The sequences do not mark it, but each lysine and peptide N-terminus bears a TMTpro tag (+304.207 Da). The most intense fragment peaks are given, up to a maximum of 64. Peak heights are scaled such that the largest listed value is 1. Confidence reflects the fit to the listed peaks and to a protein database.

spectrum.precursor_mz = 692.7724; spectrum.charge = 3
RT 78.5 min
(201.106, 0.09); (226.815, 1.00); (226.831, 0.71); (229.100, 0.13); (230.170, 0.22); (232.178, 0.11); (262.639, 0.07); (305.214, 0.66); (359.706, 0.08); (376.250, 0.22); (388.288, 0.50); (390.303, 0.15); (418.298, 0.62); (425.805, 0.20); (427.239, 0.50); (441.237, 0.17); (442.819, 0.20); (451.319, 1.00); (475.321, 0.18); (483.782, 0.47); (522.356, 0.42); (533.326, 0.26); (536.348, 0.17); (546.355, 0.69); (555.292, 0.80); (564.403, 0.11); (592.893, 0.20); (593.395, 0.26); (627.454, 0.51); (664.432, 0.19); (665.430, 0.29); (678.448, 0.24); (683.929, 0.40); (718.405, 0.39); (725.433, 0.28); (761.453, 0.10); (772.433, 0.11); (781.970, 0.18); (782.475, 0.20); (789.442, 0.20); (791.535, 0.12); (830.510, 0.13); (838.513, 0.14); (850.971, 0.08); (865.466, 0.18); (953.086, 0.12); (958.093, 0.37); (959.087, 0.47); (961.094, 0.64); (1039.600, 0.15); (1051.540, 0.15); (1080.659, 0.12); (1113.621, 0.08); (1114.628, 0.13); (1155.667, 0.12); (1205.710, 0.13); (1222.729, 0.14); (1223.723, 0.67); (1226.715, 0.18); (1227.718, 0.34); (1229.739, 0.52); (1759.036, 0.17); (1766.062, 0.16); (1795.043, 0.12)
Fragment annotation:
m/z 305.214: cleaved tag
m/z 418.298: b1
m/z 627.454: y5
m/z 725.433: b7^2
m/z 782.475: b8^2 13C
m/z 425.805: b2^2
m/z 781.970: b8^2
m/z 1226.715: y10
m/z 390.303: a1
m/z 838.513: b9^2
m/z 1113.621: y9
Top candidate: IKIQNEDLIILR (prob. 0.90)
Explained intensity: 17% | Protein match: Co-chaperonin GroES (groES, Q6MI28) | Residues: 203-214 | Taxon: Bdellovibrio bacteriovorus | Order taken from the database: Q4-D7, I10-R12

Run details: In terms of species, the sample is from Bdellovibrio bacteriovorus HD100. Sample conditions: strain: HD100 and K-12 MG1655; material: cell pellet; genotype: wild type; medium: Ca/HEPES buffer. Digest: trypsin. Instrument for these spectra: Orbitrap Fusion Lumos.